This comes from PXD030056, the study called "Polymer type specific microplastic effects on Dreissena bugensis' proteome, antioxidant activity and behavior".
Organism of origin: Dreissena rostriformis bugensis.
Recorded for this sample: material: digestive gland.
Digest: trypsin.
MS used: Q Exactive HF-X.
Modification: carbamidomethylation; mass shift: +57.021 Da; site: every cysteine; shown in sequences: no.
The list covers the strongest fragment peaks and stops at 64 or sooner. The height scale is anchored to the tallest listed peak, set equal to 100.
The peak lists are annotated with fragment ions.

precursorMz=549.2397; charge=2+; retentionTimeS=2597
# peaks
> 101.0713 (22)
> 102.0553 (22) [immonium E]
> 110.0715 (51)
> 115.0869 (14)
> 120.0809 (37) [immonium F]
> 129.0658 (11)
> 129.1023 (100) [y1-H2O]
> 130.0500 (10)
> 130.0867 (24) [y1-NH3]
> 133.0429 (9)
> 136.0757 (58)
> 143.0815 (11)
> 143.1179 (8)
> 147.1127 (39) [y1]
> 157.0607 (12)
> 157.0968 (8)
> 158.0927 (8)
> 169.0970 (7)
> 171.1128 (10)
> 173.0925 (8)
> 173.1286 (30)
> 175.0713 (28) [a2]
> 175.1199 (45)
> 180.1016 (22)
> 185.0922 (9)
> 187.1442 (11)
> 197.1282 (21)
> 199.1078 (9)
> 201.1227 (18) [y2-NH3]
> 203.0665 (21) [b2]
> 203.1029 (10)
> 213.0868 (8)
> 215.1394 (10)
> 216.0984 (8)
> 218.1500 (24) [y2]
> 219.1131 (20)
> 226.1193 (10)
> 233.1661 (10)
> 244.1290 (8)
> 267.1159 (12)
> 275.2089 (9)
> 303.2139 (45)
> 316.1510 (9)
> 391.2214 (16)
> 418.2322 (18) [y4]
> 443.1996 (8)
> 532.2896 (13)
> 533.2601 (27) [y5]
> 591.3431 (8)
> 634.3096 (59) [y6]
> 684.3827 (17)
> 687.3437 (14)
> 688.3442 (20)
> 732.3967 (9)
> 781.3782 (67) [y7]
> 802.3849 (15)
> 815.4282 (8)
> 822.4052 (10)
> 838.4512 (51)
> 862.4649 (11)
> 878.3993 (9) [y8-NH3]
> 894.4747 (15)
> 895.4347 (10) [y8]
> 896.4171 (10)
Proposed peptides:
1. DSNFTDAEAK 0.99
PTMs: none | Monoisotopic mass: 1096.4673 Da | Intensity explained: 39% | Bonds covered: 7 of 9 | From protein: Annexin (DPMN_157231, A0A9D4EHH8) | Protein positions: 7-16 | Measured neutral mass: 1096.465 Da | Peptide ends: one end was not made by the enzyme | Order not fixed by the main ion series: D1-S2, A7-E8